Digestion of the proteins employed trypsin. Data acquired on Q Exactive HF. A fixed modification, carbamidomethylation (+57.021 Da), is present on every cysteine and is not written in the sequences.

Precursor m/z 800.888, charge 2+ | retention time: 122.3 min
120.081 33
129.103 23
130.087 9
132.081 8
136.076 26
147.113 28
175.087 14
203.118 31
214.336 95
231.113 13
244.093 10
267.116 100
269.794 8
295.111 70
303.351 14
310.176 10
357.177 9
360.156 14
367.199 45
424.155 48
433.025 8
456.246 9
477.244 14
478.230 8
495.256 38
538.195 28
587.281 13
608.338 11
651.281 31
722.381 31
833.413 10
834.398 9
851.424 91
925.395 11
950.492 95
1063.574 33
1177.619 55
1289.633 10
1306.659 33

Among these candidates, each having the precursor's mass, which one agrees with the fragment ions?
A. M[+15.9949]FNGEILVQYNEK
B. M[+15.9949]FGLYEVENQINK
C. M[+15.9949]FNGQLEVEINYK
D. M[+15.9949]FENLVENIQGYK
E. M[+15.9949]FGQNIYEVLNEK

Final answer: D, M[+15.9949]FENLVENIQGYK.

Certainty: 99%
Matched peaks: 120.08 immonium F | 129.10 y1-H2O | 130.09 y1-NH3 | 136.08 immonium Y | 147.11 y1 | 231.11 b2-CH4SO | 244.09 EN internal | 267.12 a2 | 295.11 b2 | 310.18 y2 | 357.18 ENL internal | 360.16 b3-CH4SO | 367.20 y3 | 424.16 b3 | 456.25 ENLV internal | 477.24 y4-H2O | 478.23 y4-NH3 | 495.26 y4 | 538.20 b4 | 587.28 b5-CH4SO | 608.34 y5 | 651.28 b5 | 722.38 y6 | 833.41 y7-H2O | 834.40 y7-NH3 | 851.42 y7 | 950.49 y8 | 1063.57 y9 | 1177.62 y10 | 1289.63 y11-NH3 | 1306.66 y11